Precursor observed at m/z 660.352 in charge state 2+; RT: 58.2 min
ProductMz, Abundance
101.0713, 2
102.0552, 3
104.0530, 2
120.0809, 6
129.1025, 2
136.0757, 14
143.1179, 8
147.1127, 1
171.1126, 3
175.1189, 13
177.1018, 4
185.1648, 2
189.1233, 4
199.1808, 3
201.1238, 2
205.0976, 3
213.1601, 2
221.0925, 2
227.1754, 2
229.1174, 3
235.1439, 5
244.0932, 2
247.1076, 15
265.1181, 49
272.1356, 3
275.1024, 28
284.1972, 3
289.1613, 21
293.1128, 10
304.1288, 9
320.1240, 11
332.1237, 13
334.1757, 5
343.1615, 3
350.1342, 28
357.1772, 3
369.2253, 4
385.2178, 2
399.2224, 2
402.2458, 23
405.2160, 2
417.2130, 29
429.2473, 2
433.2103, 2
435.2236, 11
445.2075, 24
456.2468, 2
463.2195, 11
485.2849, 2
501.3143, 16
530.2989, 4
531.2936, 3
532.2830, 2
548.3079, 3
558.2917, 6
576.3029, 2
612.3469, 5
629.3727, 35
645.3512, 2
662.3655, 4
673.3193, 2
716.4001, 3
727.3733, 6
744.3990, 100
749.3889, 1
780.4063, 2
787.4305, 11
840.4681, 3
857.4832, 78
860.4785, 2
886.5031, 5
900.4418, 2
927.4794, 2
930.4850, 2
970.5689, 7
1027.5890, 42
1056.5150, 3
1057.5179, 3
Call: EYGLIDQVINR
Conf.: 99%
Formula: C58H94N16O19; Bond coverage: 9 of 10; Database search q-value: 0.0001; Protein match: ATP-dependent Clp protease proteolytic subunit 1 (clpP1, P54416); Location: 180-190
Peak identities: imm. Q 101.0713 | a1 102.0552 | imm. Y 136.0757 | int. GL-CO 143.1179 | int. GL 171.1126 | y1 175.1189 | int. VI-CO 185.1648 | int. LI-CO 199.1808 | int. ID-CO 201.1238 | int. VI 213.1601 | int. YG 221.0925 | int. LI 227.1754 | int. ID 229.1174 | int. DQ 244.0932 | a2 265.1181 | y2-NH3 272.1356 | b2-H2O 275.1024 | int. GLI 284.1972 | y2 289.1613 | b2 293.1128 | b3-H2O 332.1237 | int. YGL 334.1757 | int. DQV 343.1615 | b3 350.1342 | int. IDQ 357.1772 | y3-NH3 385.2178 | int. GLID 399.2224 | y3 402.2458 | y7++ 429.2473 | a4 435.2236 | b4-H2O 445.2075 | int. IDQV 456.2468 | b4 463.2195 | y4 501.3143 | a5 548.3079 | b5-H2O 558.2917 | b5 576.3029 | y5-NH3 612.3469 | y5 629.3727 | b6-H2O 673.3193 | y6-NH3 727.3733 | y6 744.3990 | y7 857.4832 | b8-H2O 900.4418 | y8 970.5689 | y9 1027.5890

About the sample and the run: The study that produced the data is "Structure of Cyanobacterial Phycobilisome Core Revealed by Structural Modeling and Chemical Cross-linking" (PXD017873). Derived from Synechocystis sp. PCC 6803 substr. GT-S. Sample conditions: treatment: BS3 chemical cross-linking. Proteolytic enzyme: trypsin. Acquisition was done on Q Exactive HF.